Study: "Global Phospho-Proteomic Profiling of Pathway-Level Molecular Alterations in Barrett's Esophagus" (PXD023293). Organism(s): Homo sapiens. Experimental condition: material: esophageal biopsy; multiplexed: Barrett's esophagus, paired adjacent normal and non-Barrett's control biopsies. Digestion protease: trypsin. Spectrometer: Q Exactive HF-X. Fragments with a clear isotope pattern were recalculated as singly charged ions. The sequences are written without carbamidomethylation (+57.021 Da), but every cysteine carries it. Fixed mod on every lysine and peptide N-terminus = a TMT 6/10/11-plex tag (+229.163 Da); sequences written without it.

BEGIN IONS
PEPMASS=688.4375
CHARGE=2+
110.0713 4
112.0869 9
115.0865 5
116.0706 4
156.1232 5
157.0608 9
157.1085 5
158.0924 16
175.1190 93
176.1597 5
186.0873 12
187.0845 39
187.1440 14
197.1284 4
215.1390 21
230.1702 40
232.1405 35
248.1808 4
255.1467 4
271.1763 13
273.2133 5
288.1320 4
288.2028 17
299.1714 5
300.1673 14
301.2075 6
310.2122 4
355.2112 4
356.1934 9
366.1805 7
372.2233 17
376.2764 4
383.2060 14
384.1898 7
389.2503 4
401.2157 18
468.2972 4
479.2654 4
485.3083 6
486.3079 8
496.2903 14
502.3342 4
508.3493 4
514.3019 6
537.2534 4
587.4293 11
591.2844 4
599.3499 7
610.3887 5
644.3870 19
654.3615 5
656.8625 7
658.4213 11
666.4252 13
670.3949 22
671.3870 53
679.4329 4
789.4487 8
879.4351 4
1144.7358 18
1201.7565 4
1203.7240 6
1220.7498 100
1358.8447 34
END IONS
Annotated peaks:
- y1, 175.12
- y2, 232.14
- y7, 789.45
- b1, 587.43
- b5^2, 508.35
- b6, 1144.74
- b7, 1201.76
- y1-H2O, 157.11
- y1-NH3, 158.09
- precursor-H2O^2, 679.43
- immonium R-NH3, 112.09
- whole tag, 230.17
Match: KILTTEGR, probability 95%
Chemical formula: C55[13C]8H112N14[15N]2O17 | Calculated mass: 1374.8600 Da | Share of listed intensity explained: 28% | Bonds covered: 4 of 7 | Species: Homo sapiens | Neutral mass: 1374.860 Da | Order taken from the database: I2-T5